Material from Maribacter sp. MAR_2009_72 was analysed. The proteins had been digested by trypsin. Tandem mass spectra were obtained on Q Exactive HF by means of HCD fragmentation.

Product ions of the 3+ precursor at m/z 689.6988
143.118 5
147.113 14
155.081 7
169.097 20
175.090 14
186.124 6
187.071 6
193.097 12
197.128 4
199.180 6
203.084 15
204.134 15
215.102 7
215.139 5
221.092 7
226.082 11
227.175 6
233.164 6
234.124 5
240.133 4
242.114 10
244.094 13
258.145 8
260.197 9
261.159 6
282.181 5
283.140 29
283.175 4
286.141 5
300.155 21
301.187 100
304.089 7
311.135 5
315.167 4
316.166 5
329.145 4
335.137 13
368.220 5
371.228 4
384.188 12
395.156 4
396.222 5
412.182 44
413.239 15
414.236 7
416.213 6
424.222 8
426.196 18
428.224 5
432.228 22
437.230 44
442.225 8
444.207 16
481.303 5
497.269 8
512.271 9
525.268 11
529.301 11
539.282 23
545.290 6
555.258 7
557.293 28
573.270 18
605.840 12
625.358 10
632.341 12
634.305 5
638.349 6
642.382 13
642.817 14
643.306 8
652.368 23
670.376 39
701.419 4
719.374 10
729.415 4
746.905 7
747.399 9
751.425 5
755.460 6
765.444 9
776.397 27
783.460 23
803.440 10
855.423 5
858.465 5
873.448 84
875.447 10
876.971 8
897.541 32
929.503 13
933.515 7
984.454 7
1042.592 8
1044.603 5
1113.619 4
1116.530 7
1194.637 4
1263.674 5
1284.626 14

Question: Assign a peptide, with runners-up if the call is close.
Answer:
  SGIGEIIIPANEPGSSIMPGK (almost certain, 99%)

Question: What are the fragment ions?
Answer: 147.113: y1, 155.081: int. PG, 169.097: int. PA, 186.124: y2-H2O, 187.071: int. GE, 199.180: int. II-CO, 204.134: y2, 226.082: int. NE-H2O, 227.175: int. II, 240.133: b3-H2O, 242.114: int. PGS, 244.094: int. NE, 258.145: b3, 282.181: int. IPA, 283.140: int. PAN, 283.175: y3-H2O, 300.155: int. IGE, 301.187: y3, 315.167: b4, 329.145: int. PGSS, 396.222: int. IPAN, 412.182: int. PANE, 413.239: int. IGEI, 416.213: a5, 426.196: b5-H2O, 428.224: y9-H2O++, 432.228: y4, 437.230: y9++, 444.207: b5, 529.301: a6, 539.282: b6-H2O, 557.293: b6, 573.270: int. PGSSIM, 632.341: y6, 634.305: y13-NH3++, 642.382: a7, 642.817: y13++, 652.368: b7-H2O, 670.376: b7, 719.374: y7, 765.444: b8-H2O, 776.397: y8, 783.460: b8, 803.440: y16-H2O++, 873.448: y9, 876.971: y17++, 1116.530: y11, 1194.637: b12, 1284.626: y13
Looks chimeric with: GYNFPVALEGALK/2 at m/z 689.87, with 221.092: b2, 260.197: y2, 335.137: b3, 701.419: y7, 897.541: y9, 1044.603: y10